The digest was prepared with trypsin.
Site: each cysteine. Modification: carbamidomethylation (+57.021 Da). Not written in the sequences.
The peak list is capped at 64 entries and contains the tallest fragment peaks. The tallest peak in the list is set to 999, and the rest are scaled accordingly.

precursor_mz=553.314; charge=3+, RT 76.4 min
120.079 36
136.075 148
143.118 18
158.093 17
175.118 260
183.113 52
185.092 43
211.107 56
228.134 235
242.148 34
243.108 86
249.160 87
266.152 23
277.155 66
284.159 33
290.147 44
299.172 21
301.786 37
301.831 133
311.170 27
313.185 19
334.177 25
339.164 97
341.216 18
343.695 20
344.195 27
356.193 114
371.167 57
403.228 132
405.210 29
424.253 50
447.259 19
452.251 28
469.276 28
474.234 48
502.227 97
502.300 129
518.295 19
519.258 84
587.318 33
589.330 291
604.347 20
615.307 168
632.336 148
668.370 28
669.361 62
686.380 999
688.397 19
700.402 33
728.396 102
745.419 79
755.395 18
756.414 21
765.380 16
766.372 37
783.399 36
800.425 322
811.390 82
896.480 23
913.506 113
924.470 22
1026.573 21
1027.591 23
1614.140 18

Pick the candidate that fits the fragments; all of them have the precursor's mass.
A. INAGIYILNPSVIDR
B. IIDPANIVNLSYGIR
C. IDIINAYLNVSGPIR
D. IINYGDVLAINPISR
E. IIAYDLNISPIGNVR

A - INAGIYILNPSVIDR. Compare the matched b and y ions: 15 for A, 1 for B, 1 for C, 2 for D and 1 for E.

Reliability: 99%
Peak identities: 136.075 imm(Y), 158.093 y1-NH3, 175.118 y1, 185.092 int. PS, 211.107 b2-NH3, 228.134 b2, 242.148 int. AGI, 243.108 int. NAG, 249.160 int. IY-CO, 266.152 int. PSV-H2O, 277.155 int. IY, 284.159 int. PSV, 290.147 y2, 299.172 b3, 334.177 int. GIY, 339.164 b4-NH3, 341.216 int. ILN, 343.695 y6 2+, 356.193 b4, 403.228 y3, 405.210 int. AGIY, 447.259 int. GIYI, 452.251 b5-NH3, 469.276 b5, 502.300 y4, 589.330 y5, 604.347 a6, 615.307 b6-NH3, 632.336 b6, 668.370 y6-H2O, 669.361 y6-NH3, 686.380 y6, 728.396 b7-NH3, 745.419 b7, 783.399 y7-NH3, 800.425 y7, 896.480 y8-NH3, 913.506 y8